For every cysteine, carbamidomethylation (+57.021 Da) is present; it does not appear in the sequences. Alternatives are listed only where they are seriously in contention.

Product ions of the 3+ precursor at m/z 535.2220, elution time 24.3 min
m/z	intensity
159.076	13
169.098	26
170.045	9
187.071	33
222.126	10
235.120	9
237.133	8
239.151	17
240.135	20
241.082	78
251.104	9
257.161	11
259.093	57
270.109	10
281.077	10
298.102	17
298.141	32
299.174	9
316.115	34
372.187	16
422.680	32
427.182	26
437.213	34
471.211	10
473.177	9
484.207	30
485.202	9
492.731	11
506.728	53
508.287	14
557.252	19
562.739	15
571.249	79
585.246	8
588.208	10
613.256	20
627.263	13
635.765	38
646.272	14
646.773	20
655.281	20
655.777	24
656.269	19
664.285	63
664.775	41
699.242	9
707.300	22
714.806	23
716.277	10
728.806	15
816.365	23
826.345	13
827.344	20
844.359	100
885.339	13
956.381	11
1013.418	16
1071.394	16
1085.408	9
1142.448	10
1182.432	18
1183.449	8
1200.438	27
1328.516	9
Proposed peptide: KQDYGDHPAEEGEE, 0.99
Theoretical neutral mass: 1602.6434 Da; Error: +0.5 ppm; Species: Ramazzottius varieornatus; Measured neutral mass: 1602.644 Da; Cleavage: one end was not made by the enzyme; Residues the ladder does not order: K1-Q2, Y4-D6
Peak assignments: 257.161 -> b2, 372.187 -> b3, 707.300 -> b6, 844.359 -> b7, 422.680 -> b7(2+), 471.211 -> b8(2+), 506.728 -> b9(2+), 571.249 -> b10(2+), 635.765 -> b11(2+), 664.285 -> b12(2+), 728.806 -> b13(2+), 259.093 -> y2-H2O, 316.115 -> y3-H2O, 239.151 -> b2-H2O, 240.135 -> b2-NH3, 826.345 -> b7-H2O, 827.344 -> b7-NH3, 562.739 -> b10-NH3(2+), 627.263 -> b11-NH3(2+), 655.281 -> b12-H2O(2+), 655.777 -> b12-NH3(2+), 816.365 -> a7, 159.076 -> internal-EG-CO, 169.098 -> internal-PA, 187.071 -> internal-EG, 235.120 -> internal-HP, 298.141 -> internal-PAE, 427.182 -> internal-PAEE, 473.177 -> internal-YGDH, 484.207 -> internal-PAEEG

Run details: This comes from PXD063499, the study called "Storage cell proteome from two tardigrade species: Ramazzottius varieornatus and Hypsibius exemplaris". The study's record names Ramazzottius varieornatus and Hypsibius exemplaris. Conditions of this sample: material: storage cells; treatment: starved 48 h. Proteolysis: trypsin. MS2 spectra: HCD, acquired on Orbitrap Exploris 480.